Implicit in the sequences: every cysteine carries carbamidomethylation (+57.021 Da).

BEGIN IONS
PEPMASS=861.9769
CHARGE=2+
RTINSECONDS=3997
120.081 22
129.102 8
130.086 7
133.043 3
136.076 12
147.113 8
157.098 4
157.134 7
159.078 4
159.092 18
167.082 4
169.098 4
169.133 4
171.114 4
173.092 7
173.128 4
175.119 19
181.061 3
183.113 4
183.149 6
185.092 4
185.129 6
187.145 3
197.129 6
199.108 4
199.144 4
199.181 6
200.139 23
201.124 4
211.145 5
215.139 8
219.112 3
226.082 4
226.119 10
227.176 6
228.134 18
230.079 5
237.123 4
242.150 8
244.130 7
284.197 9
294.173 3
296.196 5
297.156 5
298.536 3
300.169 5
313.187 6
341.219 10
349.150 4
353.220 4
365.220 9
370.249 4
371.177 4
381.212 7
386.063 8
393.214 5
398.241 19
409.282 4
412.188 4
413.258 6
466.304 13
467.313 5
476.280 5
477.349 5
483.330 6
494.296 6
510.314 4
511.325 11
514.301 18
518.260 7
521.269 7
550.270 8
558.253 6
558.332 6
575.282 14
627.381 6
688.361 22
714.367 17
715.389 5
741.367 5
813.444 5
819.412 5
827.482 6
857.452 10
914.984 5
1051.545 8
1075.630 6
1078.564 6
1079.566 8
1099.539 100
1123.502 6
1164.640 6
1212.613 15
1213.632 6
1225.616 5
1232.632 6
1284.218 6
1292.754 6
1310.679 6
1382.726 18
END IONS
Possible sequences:
1. NLLGLLPQADLPSSER, probability 0.99
Molecular formula: C75H127N21O25 | Calculated monoisotopic mass: 1721.9312 Da | Bonds covered: 8 of 15 | Neutral mass: 1721.939 Da | Order taken from the database: N1-L2, P7-D10, P12-E15
Peak assignments: 175.119 [y1], 575.282 [y5], 688.361 [y6], 1099.539 [y10], 550.270 [y10 2+], 1212.613 [y11], 1382.726 [y13], 228.134 [b2], 341.219 [b3], 398.241 [b4], 511.325 [b5], 558.253 [y5-NH3], 381.212 [b4-NH3], 494.296 [b5-NH3], 200.139 [a2], 483.330 [a5], 284.197 [int LLG], 297.156 [int PQA]

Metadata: The proteins underwent trypsin digestion. MS2 fragmentation method: HCD.